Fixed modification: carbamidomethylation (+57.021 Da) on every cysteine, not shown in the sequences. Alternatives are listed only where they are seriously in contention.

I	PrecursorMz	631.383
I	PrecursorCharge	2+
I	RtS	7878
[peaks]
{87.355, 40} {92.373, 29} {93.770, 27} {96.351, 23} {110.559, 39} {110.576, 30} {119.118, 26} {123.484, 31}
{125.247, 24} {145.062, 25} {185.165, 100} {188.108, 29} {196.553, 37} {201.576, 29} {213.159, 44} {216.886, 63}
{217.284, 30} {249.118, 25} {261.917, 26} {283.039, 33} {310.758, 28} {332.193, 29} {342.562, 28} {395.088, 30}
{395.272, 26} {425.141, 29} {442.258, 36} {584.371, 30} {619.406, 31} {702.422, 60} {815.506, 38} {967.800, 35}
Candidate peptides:
#1 VIYALPMLTIK | fairly high
Modified residues: none; Explained intensity: 22%; Protein's organism: Sparus aurata; Neutral mass: 1260.751 Da
Annotated peaks: 185.165 -> a2; 702.422 -> y6; 213.159 -> b2; 815.506 -> y7

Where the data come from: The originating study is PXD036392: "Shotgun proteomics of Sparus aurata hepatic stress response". Sample from Sparus aurata. The sample was digested using trypsin. Acquired on Q Exactive.